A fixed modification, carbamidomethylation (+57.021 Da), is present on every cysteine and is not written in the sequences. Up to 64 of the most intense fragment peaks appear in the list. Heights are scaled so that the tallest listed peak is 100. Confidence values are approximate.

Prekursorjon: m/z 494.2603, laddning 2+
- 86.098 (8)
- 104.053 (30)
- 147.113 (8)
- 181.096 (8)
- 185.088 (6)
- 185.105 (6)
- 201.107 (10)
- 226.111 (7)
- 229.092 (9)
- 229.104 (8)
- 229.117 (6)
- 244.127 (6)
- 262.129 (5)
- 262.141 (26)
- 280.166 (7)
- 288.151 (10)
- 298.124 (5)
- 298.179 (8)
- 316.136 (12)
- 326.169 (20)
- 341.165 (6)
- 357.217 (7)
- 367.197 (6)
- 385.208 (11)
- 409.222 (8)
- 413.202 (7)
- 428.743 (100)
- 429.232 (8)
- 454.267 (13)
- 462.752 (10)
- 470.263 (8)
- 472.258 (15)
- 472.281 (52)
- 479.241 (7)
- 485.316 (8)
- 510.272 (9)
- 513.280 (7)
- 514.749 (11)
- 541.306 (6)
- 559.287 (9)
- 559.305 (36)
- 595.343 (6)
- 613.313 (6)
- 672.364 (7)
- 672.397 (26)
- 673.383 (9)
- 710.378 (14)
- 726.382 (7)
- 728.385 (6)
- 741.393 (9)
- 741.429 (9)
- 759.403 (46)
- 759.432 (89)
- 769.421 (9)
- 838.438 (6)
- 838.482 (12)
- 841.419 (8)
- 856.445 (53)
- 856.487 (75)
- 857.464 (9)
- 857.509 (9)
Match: MPSLSPIDK
Estimated probability: 0.99
Calculated monoisotopic mass: 986.5107 Da
Precursor error: -4.7 ppm
Share of listed intensity explained: 59%
Bonds covered: 8 of 8
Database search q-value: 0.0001
Taxon: Homo sapiens
Precursor neutral mass: 986.506 Da
Residues whose order the peaks leave open: none
Peak labels:
86.10 imm. L/I
104.05 imm. M
147.11 y1
201.11 a2
229.10 b2
244.13 y2-H2O
262.14 y2
280.17 int(PSL-H2O)
298.12 b3-H2O
298.18 int(PSL)
316.14 b3
357.22 y3-H2O
428.74 y8^2
454.27 y4-H2O
472.28 y4
541.31 y5-H2O
559.31 y5
613.31 b6
672.40 y6
726.38 b7
741.43 y7-H2O
759.43 y7
838.48 y8-H2O
841.42 b8
856.49 y8

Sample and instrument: This one is from Homo sapiens. Cleavage enzyme: trypsin. MS instrument: TripleTOF 5600.